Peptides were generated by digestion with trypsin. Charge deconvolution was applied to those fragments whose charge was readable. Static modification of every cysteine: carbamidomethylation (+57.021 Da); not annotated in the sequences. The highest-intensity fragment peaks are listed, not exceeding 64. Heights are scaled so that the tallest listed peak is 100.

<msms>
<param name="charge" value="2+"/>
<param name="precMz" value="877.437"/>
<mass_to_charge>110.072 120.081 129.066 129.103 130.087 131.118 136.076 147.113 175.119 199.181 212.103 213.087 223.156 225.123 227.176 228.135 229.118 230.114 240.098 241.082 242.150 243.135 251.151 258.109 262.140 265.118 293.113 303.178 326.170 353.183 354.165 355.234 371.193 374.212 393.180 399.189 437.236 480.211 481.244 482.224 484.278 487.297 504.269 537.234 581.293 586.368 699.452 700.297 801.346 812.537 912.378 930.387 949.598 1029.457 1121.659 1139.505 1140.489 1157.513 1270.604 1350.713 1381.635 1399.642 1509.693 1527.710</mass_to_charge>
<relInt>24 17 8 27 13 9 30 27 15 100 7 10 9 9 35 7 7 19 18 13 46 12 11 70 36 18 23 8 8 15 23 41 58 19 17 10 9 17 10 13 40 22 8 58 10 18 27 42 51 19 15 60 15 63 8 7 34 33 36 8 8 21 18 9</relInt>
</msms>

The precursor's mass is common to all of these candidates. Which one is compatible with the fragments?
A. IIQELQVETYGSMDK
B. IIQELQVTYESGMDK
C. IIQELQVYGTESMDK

A; IIQELQVETYGSMDK. Matched b and y fragment ions: 16 for A, 13 for B and 13 for C.

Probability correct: 99%
Assignments: 129.103 = y1-H2O; 130.087 = y1-NH3; 136.076 = imm. Y; 147.113 = y1; 199.181 = a2; 225.123 = internal-EL-H2O; 227.176 = b2; 228.135 = internal-QV; 229.118 = internal-VE; 230.114 = internal-QE-CO; 240.098 = internal-QE-H2O; 242.150 = internal-IQ; 243.135 = internal-EL; 258.109 = internal-QE; 262.140 = y2; 265.118 = internal-TY; 353.183 = internal-IQE-H2O; 355.234 = b3; 371.193 = internal-IQE; 393.180 = y3; 480.211 = y4; 484.278 = b4; 537.234 = y5; 700.297 = y6; 801.346 = y7; 912.378 = y8-H2O; 930.387 = y8; 1029.457 = y9; 1139.505 = y10-H2O; 1140.489 = y10-NH3; 1157.513 = y10; 1270.604 = y11; 1381.635 = y12-H2O; 1399.642 = y12; 1509.693 = y13-H2O; 1527.710 = y13